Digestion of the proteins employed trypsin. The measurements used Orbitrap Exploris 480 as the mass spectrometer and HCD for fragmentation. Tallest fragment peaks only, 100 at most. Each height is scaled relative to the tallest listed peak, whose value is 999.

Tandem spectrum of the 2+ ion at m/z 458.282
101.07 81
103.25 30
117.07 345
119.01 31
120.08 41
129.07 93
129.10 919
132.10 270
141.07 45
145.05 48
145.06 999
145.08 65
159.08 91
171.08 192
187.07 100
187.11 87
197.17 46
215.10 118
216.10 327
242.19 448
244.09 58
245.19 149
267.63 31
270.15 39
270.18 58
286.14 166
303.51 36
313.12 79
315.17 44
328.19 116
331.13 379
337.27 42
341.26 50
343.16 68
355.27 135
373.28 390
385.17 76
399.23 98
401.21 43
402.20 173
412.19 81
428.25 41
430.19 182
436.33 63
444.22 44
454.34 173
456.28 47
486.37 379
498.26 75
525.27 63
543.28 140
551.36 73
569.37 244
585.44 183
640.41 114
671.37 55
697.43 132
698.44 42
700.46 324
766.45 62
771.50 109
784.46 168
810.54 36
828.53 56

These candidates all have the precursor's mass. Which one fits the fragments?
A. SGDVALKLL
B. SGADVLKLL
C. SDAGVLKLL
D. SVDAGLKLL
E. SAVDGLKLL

B. Matched b and y ions: 11 for A, 14 for B, 11 for C, 10 for D and 10 for E.

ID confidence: confident, 99%
Peak identities: int(GA-CO) 101.07, a2 117.07, int(GA) 129.07, y1 132.10, b2 145.06, int(AD-CO) 159.08, int(AD) 187.07, int(DV-CO) 187.11, int(DV) 215.10, b3 216.10, int(LK) 242.19, int(GAD) 244.09, y2 245.19, int(ADV) 286.14, b4-H2O 313.12, int(DVL) 328.19, b4 331.13, int(GADV) 343.16, y3-H2O 355.27, y3 373.28, int(ADVL) 399.23, a5 402.20, b5-H2O 412.19, b5 430.19, y4 486.37, b6-H2O 525.27, b6 543.28, y5 585.44, y6 700.46, b8-H2O 766.45, y7 771.50, b8 784.46, y8 828.53